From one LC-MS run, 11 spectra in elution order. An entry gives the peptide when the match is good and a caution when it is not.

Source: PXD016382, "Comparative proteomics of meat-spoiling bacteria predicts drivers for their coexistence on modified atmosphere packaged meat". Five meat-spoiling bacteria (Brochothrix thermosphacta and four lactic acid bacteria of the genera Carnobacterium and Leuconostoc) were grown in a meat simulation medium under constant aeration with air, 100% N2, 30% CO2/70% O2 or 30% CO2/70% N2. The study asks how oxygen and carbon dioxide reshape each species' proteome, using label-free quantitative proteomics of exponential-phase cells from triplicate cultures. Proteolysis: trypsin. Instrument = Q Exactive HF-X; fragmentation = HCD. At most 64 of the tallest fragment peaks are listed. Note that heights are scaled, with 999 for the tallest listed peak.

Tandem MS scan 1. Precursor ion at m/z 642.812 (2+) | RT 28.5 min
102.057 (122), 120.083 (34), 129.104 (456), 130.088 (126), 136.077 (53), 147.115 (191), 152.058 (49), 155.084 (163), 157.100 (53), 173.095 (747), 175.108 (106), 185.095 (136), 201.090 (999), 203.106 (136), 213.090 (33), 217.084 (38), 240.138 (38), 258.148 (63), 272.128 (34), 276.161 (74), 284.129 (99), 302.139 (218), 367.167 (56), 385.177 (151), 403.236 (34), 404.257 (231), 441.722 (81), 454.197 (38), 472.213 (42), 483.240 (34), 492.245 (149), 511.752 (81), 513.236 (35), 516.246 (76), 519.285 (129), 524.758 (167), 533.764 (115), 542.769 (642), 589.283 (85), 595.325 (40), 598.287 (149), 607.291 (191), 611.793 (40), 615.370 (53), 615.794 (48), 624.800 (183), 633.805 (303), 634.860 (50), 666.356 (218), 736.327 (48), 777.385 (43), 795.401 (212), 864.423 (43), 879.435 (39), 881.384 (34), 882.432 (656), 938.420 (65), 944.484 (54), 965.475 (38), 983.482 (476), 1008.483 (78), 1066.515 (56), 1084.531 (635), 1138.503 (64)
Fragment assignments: nothing assigned
Match: no peptide assigned
Measured neutral mass: 1283.609 Da

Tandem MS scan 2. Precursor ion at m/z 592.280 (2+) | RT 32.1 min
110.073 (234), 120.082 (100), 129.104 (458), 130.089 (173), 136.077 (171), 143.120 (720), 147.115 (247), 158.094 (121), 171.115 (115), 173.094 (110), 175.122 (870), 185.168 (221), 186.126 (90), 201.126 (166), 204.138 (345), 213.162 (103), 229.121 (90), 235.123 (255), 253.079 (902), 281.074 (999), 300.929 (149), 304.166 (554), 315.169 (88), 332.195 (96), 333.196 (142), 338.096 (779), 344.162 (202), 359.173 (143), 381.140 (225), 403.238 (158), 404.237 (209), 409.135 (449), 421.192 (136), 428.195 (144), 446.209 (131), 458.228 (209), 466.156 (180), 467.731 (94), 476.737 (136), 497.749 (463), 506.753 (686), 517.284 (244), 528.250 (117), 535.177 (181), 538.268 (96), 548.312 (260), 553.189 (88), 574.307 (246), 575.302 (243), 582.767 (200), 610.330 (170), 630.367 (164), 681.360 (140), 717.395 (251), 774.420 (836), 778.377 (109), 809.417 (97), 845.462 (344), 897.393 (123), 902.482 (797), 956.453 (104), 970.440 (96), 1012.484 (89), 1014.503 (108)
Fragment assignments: nothing assigned
Match: no confident match
Measured neutral mass: 1182.545 Da

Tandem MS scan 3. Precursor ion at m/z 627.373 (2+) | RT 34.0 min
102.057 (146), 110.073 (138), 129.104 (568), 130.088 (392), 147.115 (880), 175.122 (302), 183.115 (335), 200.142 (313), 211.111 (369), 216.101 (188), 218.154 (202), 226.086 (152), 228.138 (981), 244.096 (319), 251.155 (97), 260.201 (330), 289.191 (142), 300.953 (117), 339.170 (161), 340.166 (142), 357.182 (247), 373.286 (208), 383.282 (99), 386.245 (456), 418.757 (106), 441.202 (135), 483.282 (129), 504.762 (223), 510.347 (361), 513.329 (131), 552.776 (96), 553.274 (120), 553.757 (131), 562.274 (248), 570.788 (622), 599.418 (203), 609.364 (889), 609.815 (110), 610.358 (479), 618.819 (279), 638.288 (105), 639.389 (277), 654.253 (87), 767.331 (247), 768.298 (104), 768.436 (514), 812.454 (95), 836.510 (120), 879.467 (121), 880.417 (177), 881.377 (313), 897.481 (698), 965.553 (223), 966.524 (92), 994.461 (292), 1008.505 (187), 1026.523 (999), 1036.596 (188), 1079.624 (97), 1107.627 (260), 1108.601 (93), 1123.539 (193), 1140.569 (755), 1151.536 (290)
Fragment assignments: nothing assigned
Match: unassigned
Measured neutral mass: 1252.731 Da

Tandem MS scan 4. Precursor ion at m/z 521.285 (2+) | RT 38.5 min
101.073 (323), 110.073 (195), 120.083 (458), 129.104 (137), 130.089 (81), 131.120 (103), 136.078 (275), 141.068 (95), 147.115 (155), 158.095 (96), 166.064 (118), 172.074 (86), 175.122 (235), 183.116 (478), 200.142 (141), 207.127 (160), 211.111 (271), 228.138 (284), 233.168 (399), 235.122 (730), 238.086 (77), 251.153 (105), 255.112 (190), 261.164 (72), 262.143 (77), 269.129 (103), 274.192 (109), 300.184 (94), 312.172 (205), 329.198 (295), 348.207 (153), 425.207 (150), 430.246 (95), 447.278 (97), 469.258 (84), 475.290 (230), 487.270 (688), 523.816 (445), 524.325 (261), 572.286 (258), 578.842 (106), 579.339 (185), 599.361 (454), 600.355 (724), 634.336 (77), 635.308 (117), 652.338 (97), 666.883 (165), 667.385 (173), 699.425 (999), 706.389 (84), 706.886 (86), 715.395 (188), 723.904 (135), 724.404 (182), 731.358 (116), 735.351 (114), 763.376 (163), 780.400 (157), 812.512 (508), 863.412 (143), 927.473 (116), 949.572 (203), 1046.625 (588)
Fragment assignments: nothing assigned
Match: no peptide assigned
Measured neutral mass: 1040.555 Da

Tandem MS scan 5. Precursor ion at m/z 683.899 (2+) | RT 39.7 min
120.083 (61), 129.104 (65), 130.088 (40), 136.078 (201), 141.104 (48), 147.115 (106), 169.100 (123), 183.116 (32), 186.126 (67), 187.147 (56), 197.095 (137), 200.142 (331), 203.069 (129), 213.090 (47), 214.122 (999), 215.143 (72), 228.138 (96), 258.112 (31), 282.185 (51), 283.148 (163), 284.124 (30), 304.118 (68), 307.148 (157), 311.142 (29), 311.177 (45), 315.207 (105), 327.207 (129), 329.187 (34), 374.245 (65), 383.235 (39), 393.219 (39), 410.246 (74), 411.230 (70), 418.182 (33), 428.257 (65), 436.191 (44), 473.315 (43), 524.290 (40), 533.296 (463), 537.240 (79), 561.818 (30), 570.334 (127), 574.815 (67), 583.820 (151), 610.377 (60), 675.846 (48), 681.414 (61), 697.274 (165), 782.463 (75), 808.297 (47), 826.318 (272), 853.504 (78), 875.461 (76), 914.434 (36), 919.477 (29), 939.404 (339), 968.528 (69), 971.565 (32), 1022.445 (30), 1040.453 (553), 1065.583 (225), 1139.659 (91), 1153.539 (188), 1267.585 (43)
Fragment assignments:
129.104: y1-H2O
130.088: y1-NH3
147.115: y1
200.142: a2
228.138: b2
315.207: y3
561.818: y12-NH3++
570.334: y12++
971.565: y10
1139.659: y12
Match: NIPANTTAVGIPAK (55%)
Measured neutral mass: 1365.783 Da
Probably co-isolated: VNITLEC(cam)TEC(cam)K [z=2] - b2 214.122, y2 307.148, b3 327.207, b4 428.257, y3 436.191, y4 537.240, y5 697.274, y6 826.318, y7 939.404, y8 1040.453, y9 1153.539, y10 1267.585

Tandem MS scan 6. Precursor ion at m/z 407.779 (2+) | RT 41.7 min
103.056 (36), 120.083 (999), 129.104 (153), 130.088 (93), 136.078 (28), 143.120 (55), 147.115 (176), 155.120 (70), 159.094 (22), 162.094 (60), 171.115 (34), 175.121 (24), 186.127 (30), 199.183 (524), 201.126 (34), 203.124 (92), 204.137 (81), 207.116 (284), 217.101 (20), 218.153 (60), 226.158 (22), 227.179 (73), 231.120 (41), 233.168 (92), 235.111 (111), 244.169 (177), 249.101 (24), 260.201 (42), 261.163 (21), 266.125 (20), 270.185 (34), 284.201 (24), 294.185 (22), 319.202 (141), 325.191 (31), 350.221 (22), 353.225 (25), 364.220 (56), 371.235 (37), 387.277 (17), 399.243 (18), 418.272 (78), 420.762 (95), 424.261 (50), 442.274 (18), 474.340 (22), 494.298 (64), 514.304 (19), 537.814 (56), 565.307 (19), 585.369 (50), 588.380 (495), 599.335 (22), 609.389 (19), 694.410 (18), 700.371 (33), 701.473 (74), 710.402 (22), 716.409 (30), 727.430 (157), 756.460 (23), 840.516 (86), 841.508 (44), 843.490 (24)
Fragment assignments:
129.104: y1-H2O
130.088: y1-NH3
147.115: y1
199.183: a2
201.126: y2-NH3
218.153: y2
227.179: b2
270.185: int GIV
284.201: b3
319.202: y3
371.235: int GIVT
418.272: y4
588.380: y6
Match: LIGIVTAK (95%)
PTMs: none
Monoisotopic mass: 813.5324 Da
Measured neutral mass: 813.543 Da

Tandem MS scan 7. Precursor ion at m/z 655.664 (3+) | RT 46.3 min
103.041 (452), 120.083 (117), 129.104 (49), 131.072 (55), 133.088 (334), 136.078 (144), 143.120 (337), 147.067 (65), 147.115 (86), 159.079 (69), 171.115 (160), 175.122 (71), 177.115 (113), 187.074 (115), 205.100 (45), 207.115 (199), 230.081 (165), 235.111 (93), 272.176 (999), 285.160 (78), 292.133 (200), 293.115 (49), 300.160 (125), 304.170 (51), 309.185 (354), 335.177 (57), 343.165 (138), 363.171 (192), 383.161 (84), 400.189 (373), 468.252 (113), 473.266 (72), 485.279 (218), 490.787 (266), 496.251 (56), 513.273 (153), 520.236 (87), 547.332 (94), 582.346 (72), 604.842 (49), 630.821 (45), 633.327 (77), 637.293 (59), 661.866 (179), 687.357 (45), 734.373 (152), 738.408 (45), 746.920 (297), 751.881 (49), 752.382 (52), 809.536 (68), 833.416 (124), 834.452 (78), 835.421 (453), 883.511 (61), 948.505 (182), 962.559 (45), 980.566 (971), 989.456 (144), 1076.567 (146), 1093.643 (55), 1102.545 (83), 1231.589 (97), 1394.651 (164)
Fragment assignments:
120.083: immonium F
136.078: immonium Y
159.079: a2
175.122: y1
187.074: b2
272.176: y2
300.160: b3
630.821: y11++
687.357: y12++
751.881: y13++
752.382: y13++ M+1
833.416: y14++
Match: DAIYEIGSFSQPNRDPR (90%)
PTMs: none
Monoisotopic mass: 1963.9388 Da
Organism: Carnobacterium divergens
Measured neutral mass: 1963.970 Da

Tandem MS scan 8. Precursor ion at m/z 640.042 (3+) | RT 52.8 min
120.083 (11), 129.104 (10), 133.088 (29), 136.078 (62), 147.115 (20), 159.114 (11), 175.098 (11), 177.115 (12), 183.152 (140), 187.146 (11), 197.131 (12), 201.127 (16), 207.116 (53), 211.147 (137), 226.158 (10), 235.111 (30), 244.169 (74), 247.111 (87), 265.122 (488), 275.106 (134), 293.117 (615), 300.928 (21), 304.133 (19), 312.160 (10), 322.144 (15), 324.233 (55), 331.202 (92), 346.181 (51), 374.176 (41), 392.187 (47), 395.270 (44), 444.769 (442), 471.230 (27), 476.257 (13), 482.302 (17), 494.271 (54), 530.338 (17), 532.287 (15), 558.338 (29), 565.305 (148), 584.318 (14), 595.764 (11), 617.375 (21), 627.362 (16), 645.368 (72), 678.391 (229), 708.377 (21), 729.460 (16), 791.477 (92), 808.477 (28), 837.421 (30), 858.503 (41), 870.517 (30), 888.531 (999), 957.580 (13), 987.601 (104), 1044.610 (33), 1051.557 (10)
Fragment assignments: nothing assigned
Match: no peptide assigned
Measured neutral mass: 1917.104 Da

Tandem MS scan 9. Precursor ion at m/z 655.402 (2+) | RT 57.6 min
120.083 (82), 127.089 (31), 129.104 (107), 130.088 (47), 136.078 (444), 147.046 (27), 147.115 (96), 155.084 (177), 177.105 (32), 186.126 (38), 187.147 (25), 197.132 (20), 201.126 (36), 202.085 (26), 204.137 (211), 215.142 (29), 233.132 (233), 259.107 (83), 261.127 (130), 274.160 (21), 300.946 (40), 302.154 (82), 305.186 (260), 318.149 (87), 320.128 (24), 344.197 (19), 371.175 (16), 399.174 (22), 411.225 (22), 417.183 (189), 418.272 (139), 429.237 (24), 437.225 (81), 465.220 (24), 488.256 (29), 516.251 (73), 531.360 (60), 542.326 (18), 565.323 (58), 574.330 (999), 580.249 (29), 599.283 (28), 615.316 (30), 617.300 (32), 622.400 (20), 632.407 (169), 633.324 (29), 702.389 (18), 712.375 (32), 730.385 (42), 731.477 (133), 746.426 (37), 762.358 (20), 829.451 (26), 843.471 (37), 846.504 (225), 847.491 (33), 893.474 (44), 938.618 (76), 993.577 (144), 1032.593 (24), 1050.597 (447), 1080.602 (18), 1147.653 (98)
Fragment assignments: nothing assigned
Match: no peptide assigned
Measured neutral mass: 1308.789 Da

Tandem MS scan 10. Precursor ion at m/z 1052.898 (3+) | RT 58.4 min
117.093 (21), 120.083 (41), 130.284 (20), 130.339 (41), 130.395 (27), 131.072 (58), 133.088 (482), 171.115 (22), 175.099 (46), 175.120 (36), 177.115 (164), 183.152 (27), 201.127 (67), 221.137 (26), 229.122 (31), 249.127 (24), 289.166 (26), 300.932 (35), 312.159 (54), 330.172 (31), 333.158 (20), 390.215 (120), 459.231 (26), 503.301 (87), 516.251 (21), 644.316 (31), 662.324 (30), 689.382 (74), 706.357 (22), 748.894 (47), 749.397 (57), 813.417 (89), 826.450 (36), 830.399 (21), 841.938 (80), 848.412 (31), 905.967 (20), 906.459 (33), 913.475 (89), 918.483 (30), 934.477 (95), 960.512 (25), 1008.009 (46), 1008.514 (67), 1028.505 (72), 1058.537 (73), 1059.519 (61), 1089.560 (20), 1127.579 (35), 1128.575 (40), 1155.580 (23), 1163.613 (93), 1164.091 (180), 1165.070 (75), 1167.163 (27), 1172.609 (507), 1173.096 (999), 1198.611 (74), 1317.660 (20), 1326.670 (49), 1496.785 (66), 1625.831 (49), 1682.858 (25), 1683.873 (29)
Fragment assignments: nothing assigned
Match: unassigned
Measured neutral mass: 3155.672 Da

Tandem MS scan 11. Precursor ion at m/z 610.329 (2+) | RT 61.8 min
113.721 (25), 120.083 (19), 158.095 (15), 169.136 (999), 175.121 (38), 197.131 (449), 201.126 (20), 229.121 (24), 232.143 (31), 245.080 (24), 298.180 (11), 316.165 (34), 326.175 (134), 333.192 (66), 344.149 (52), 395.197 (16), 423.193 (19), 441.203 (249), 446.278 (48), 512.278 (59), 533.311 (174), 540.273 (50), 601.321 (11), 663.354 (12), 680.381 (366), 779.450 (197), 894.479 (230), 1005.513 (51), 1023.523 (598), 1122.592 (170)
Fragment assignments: nothing assigned
Match: no reliable match
Measured neutral mass: 1218.643 Da